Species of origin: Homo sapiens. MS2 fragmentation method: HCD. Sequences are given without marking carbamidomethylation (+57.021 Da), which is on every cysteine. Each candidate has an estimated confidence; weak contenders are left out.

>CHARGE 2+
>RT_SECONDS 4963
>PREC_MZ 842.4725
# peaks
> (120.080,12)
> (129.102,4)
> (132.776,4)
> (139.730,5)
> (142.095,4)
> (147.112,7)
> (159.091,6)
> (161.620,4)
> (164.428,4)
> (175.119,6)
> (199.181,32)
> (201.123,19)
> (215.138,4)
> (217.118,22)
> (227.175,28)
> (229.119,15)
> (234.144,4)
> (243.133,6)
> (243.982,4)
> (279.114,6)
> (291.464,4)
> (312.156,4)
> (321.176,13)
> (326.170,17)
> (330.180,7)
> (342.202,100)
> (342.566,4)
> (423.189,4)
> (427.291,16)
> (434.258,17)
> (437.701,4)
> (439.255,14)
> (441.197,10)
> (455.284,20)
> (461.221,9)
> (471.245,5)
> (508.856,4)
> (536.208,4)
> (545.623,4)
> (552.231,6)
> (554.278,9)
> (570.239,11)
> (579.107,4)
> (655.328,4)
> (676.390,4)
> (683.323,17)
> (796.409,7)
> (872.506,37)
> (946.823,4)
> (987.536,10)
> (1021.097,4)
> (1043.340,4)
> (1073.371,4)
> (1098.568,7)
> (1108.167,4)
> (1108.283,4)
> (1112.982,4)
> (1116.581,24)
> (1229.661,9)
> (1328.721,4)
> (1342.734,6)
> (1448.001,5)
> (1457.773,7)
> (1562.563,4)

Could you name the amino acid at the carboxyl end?
The residue is lysine (K).

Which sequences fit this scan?
  LLDLIEDPVEIISSK [99%]

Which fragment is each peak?
y1-H2O at 129.102; y1 at 147.112; a2 at 199.181; int. IS at 201.123; int. IE-CO at 215.138; y2-NH3 at 217.118; b2 at 227.175; int. LD at 229.119; y2 at 234.144; int. IE at 243.133; int. DPV at 312.156; y3 at 321.176; int. PVE at 326.170; b3 at 342.202; a4 at 427.291; y4 at 434.258; int. PVEI at 439.255; int. EDPV at 441.197; b4 at 455.284; int. DLIE at 471.245; y6 at 676.390; y8 at 872.506; y9 at 987.536; y10-H2O at 1098.568; y10 at 1116.581; y11 at 1229.661; y12 at 1342.734; y13 at 1457.773

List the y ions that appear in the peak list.
y1, y2, y3, y4, y6, y8, y9, y10, y11, y12 and y13.